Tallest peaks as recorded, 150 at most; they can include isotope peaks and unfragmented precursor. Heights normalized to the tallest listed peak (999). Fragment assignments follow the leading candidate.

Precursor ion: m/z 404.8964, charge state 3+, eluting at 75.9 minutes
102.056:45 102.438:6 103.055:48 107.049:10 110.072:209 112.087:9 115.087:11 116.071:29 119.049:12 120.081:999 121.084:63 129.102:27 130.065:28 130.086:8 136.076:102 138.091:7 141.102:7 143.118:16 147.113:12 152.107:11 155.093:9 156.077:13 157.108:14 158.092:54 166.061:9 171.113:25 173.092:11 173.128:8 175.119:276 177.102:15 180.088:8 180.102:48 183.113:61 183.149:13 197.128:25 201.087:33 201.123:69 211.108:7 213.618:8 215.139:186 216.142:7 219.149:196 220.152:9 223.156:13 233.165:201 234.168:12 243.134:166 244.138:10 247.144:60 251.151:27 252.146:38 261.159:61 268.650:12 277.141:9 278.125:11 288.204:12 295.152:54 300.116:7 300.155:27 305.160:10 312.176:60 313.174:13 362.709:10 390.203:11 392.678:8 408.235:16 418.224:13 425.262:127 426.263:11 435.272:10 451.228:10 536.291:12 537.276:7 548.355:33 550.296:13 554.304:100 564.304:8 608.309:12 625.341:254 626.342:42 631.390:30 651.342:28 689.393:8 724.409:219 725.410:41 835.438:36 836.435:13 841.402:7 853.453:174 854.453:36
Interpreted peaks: [(102.056, "imm. E"), (110.072, "imm. H"), (112.087, "imm. R-NH3"), (120.081, "imm. F"), (121.084, "imm. F isotope"), (143.118, "int(VA-CO)"), (157.108, "y1-H2O"), (158.092, "y1-NH3"), (171.113, "int(VA)"), (173.092, "int(AE-CO)"), (175.119, "y1"), (201.087, "int(AE)"), (215.139, "int(LE-CO)"), (216.142, "int(LE-CO) isotope"), (219.149, "a2"), (220.152, "a2 isotope"), (223.156, "int(LH-CO)"), (233.165, "int(FL-CO)"), (234.168, "int(FL-CO) isotope"), (243.134, "int(LE)"), (244.138, "int(LE) isotope"), (247.144, "b2"), (251.151, "int(LH)"), (261.159, "int(FL)"), (268.650, "y4-H2O 2+"), (295.152, "y2-NH3"), (300.155, "int(EVA)"), (312.176, "y2"), (313.174, "y5 2+"), (362.709, "y6 2+"), (390.203, "int(FLE)"), (408.235, "y3-NH3"), (418.224, "y7-H2O 2+"), (425.262, "y3"), (426.263, "y3 isotope"), (451.228, "int(AELH)"), (536.291, "y4-H2O"), (537.276, "y4-NH3"), (554.304, "y4"), (608.309, "y5-NH3"), (625.341, "y5"), (626.342, "y5 isotope"), (724.409, "y6"), (725.410, "y6 isotope"), (835.438, "y7-H2O"), (836.435, "y7-H2O isotope"), (853.453, "y7"), (854.453, "y7 isotope")]
Best candidate: VFLEVAELHR
Match probability: 99%
Modifications: none | Formula: C56H89N15O15 | Calculated monoisotopic mass: 1211.6663 Da | Precursor mass error: +0.9 ppm | Intensity explained: 83% | Bond coverage: 8 of 9 | Residues the ladder does not order: V1-F2

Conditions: The sample under study is from Homo sapiens. The sample: strain: HUVEC (primary human umbilical vein endothelial cells); material: endothelial cells; extract: cytoplasmic protein fraction; treatment: untreated control; method: Q Exactive, data-dependent acquisition, label-free. The proteins were cleaved with trypsin. Frag. method: HCD.